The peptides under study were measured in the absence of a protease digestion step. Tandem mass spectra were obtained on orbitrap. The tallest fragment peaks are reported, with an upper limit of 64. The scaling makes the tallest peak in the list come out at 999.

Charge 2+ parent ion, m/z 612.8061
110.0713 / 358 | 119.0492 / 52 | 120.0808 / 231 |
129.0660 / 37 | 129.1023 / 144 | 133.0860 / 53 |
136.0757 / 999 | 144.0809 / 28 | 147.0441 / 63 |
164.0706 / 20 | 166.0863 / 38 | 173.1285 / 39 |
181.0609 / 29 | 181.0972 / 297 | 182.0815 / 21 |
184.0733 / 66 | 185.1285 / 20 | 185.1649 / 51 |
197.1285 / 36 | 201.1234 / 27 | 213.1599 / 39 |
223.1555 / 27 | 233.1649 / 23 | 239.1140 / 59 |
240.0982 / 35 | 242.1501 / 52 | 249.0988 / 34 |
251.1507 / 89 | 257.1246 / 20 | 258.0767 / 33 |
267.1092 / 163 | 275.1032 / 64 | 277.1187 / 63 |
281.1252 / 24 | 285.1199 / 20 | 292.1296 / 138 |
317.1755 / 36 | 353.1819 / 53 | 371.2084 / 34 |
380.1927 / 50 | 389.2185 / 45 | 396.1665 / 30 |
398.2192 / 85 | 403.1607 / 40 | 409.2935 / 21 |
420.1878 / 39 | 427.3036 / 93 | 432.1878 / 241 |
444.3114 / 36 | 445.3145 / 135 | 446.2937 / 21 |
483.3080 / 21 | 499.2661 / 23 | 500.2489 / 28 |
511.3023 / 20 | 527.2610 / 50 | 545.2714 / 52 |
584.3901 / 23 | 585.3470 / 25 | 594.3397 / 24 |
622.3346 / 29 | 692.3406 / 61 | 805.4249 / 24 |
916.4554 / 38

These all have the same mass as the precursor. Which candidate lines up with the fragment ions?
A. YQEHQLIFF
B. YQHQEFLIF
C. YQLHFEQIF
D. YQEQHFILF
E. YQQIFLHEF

Choose E, YQQIFLHEF. Tally of matched b and y ions: 2 for A, 2 for B, 2 for C, 2 for D and 7 for E.

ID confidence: near certain
Assigned peaks:
| m/z | ion |
|---|---|
| 110.0713 | imm H |
| 120.0808 | imm F |
| 136.0757 | imm Y |
| 166.0863 | y1+ |
| 223.1555 | LH-CO internal |
| 239.1140 | HE-CO internal |
| 242.1501 | QI internal |
| 249.0988 | HE-H2O internal |
| 251.1507 | LH internal |
| 257.1246 | QQ internal |
| 267.1092 | HE internal |
| 275.1032 | b2-NH3+ |
| 277.1187 | y2-H2O+ |
| 292.1296 | b2+ |
| 380.1927 | LHE internal |
| 389.2185 | QIF internal |
| 398.2192 | FLH internal |
| 403.1607 | b3-NH3+ |
| 420.1878 | b3+ |
| 432.1878 | y3+ |
| 511.3023 | IFLH internal |
| 527.2610 | y4-H2O+ |
| 545.2714 | y4+ |
| 692.3406 | y5+ |
| 805.4249 | y6+ |
| 916.4554 | y7-NH3+ |